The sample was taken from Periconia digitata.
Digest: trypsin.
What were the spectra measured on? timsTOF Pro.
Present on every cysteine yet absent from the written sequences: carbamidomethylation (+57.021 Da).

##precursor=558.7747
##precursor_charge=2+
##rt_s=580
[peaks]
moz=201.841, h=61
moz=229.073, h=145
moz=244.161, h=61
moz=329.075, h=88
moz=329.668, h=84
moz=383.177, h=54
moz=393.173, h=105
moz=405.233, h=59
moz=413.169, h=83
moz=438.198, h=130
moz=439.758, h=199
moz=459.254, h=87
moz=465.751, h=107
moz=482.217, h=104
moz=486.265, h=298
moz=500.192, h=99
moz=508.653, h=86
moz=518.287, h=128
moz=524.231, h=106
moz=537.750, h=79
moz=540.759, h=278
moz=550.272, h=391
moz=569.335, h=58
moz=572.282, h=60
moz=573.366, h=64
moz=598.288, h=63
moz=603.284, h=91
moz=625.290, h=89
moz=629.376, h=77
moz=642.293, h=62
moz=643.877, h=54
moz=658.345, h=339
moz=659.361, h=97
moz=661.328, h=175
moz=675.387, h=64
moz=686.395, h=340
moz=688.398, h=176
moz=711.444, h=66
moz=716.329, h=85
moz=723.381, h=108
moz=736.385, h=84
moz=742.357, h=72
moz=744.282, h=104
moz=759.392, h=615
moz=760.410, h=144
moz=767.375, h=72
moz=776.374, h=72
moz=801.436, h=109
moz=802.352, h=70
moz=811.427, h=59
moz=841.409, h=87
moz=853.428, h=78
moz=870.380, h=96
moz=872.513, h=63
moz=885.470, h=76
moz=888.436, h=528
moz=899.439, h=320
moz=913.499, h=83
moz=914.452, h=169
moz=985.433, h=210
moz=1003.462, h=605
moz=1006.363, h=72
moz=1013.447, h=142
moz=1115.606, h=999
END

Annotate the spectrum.
y2 +PK (244.161), y5 +GNA (486.265), y7 +TA (658.345), y8 +T (759.392), y9 +E (888.436), y10 +D (1003.462), b8 (802.352), y8-NH3 (742.357), precursor-NH3^2 (550.272)

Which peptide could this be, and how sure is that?
IDETTAGNAPK - firm

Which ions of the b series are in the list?
b8.

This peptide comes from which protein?
Major facilitator superfamily (MFS) profile domain-containing protein (PDIGIT_LOCUS12156, A0A9W4XPL9), residues 8 to 18.

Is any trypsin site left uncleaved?
No, none.